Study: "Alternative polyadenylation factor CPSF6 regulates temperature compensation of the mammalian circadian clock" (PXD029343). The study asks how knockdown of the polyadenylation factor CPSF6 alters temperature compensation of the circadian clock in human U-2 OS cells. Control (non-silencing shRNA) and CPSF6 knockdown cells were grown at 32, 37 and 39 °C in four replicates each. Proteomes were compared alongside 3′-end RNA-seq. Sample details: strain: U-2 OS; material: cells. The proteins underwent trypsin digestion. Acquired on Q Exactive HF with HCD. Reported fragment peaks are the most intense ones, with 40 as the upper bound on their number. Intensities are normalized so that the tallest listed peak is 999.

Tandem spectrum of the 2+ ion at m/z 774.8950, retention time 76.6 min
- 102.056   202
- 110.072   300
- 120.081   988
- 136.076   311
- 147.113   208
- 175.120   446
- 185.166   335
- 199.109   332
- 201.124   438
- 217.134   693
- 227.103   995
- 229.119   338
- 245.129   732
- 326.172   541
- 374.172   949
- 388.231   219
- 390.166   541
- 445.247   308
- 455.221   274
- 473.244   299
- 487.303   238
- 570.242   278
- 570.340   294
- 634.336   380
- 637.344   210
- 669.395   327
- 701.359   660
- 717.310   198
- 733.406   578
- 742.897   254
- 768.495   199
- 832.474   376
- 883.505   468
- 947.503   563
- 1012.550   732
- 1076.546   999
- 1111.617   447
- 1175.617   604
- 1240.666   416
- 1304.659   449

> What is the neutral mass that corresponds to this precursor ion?
Evaluating 2 × (m/z − 1.00728) gives 1547.775 Da.

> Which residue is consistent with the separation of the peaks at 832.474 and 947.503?
The gap amounts to 115.029; the matching residue is aspartate (D) at residue mass 115.027.

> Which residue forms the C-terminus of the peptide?
Arginine (R).

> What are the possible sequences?
1. FPEVEDVVM[Oxidation]VNVR - confident

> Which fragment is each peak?
imm. E (102.056); imm. F (120.081); y(1) (175.120); internal PE-CO (199.109); internal EV-CO (201.124); a(2) (217.134); internal PE (227.103); internal EV (229.119); b(2) (245.129); internal PEV (326.172); b(3) (374.172); y(3) (388.231); a(4) (445.247); b(4) (473.244); y(4) (487.303); internal PEVED (570.242); y(5)-CH4SO (570.340); y(5) (634.336); y(12)^2 (701.359); b(6) (717.310); y(6) (733.406); prec-CH4SO^2 (742.897); y(7) (832.474); y(8)-CH4SO (883.505); y(8) (947.503); y(9)-CH4SO (1012.550); y(9) (1076.546); y(10)-CH4SO (1111.617); y(10) (1175.617); y(11)-CH4SO (1240.666); y(11) (1304.659)

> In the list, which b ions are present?
b2, b3, b4 and b6.